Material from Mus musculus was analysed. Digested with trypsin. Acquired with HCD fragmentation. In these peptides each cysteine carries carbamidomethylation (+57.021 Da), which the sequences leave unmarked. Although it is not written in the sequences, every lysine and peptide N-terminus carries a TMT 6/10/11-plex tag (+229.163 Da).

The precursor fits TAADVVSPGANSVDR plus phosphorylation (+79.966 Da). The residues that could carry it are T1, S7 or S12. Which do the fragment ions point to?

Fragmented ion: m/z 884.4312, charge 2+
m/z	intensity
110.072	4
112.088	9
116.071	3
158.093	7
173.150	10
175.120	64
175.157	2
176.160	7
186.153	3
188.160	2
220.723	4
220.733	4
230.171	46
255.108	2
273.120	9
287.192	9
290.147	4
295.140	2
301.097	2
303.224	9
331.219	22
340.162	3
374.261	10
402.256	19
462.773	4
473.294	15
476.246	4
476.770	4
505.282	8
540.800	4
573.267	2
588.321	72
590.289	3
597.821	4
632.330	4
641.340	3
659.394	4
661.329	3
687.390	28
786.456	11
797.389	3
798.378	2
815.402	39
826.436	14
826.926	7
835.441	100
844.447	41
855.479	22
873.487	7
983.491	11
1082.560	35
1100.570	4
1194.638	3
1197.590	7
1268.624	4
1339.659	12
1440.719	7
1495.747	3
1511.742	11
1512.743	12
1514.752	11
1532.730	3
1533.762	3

The site of modification is S7; the peptide is TAADVVS(ph)PGANSVDR. Fits S7, not S12: y4 at 476.246, y6 at 661.329 and y8 at 815.402. Checked against b1 at 331.219, b4 at 588.321 and b5 at 687.390: S7 fits, no fit for T1.

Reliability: high
Annotation: 112.088 = immonium R-NH3, 158.093 = y1-NH3, 175.120 = y1, 230.171 = tag ion, 273.120 = y2-NH3, 290.147 = y2, 303.224 = a1, 331.219 = b1, 340.162 = int(PGAN), 374.261 = a2, 402.256 = b2, 473.294 = b3, 476.246 = y4, 573.267 = y5-NH3, 588.321 = b4, 590.289 = y5, 659.394 = a5, 661.329 = y6, 687.390 = b5, 786.456 = b6, 797.389 = y8-H2O, 798.378 = y8-NH3, 815.402 = y8, 835.441 = precursor-H3PO4++, 855.479 = b7-H3PO4, 983.491 = y10-H3PO4, 1082.560 = y11-H3PO4, 1194.638 = b11-H3PO4, 1197.590 = y12-H3PO4, 1268.624 = y13-H3PO4, 1339.659 = y14-H3PO4